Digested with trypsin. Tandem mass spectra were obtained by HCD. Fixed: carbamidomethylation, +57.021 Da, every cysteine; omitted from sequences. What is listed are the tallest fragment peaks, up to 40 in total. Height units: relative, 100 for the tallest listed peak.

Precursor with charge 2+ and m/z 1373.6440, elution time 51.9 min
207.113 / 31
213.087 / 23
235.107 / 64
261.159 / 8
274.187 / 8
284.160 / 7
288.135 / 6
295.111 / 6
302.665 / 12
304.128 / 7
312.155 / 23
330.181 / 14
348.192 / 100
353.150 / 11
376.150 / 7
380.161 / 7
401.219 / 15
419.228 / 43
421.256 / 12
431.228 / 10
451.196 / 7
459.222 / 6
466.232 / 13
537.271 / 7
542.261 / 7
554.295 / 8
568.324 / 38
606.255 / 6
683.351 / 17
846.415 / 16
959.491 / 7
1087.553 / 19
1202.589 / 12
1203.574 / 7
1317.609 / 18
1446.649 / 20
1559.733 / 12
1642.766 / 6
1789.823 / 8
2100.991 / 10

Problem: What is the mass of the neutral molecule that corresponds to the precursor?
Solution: 2745.273 Da = 2 × (m/z − 1.00728).

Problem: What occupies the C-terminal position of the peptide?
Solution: R, that is, arginine.

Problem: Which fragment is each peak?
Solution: 274.19 -> y2 +VR, 421.26 -> y3 +F, 568.32 -> y4 +F, 683.35 -> y5 +D, 846.42 -> y6 +Y, 959.49 -> y7 +L, 1087.55 -> y8 +Q, 1202.59 -> y9 +D, 1317.61 -> y10 +D, 1446.65 -> y11 +E, 1559.73 -> y12 +L, 235.11 -> b2 +SF, 348.19 -> b3 +L, 419.23 -> b4 +A, 1642.77 -> y13-CH4SO, 2100.99 -> y17-CH4SO, 330.18 -> b3-H2O, 401.22 -> b4-H2O, 207.11 -> a2, 213.09 -> int PD, 261.16 -> int FL, 295.11 -> int FM[Oxidation], 312.16 -> int PDV, 376.15 -> int YPD, 459.22 -> int PDVF, 606.26 -> int PDVFM[Oxidation]

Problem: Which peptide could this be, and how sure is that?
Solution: SFLAYPDVFM[Oxidation]LEDDQLYDFFVR
Assignment confidence: 0.99

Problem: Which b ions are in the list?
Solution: b2, b3 and b4.

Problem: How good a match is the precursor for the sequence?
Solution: Taking 1373.6409 as the calculated m/z, the error equals +2.3 ppm.

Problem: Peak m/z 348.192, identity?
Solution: m/z 348.192, ion b3, the first 3 residues (SFL), charge 1+.